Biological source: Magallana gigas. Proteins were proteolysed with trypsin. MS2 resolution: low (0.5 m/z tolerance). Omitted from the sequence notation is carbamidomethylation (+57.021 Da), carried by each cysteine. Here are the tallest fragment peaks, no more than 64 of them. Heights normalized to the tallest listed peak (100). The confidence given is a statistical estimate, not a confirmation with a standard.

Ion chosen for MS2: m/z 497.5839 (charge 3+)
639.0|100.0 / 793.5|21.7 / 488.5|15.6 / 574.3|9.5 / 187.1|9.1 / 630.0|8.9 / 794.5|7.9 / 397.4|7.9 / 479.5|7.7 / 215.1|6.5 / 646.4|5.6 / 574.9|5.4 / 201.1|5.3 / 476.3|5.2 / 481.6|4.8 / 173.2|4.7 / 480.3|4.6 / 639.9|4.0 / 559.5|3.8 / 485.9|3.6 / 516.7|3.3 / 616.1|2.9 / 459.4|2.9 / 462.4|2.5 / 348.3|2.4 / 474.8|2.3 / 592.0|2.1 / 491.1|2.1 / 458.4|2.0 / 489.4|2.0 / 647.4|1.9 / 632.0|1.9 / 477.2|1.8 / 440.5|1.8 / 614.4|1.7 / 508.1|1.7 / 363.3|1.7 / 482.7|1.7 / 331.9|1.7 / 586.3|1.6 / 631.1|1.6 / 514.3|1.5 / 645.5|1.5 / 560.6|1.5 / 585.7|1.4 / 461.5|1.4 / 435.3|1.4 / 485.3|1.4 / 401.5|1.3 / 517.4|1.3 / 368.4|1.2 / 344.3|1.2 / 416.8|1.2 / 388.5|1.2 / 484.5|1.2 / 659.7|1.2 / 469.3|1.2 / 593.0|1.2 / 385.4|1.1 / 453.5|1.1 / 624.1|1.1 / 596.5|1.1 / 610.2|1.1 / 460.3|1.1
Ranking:
  DVEDEKLWISEK - 0.99
Mods: none
Elemental formula: C66H103N15O24
Calculated mass: 1489.7300 Da
Cleavages seen: 4 of 11
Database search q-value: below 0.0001
Neutral mass: 1489.730 Da
Order not fixed by the main ion series: D1-V2, E5-W8, I9-K12
Peak annotations: 639.0: y10++, 574.3: y9++, 187.1: a2+, 630.0: y10-H2O++, 215.1: b2+, 476.3: y4+, 516.7: y8++, 477.2: y4+ isotope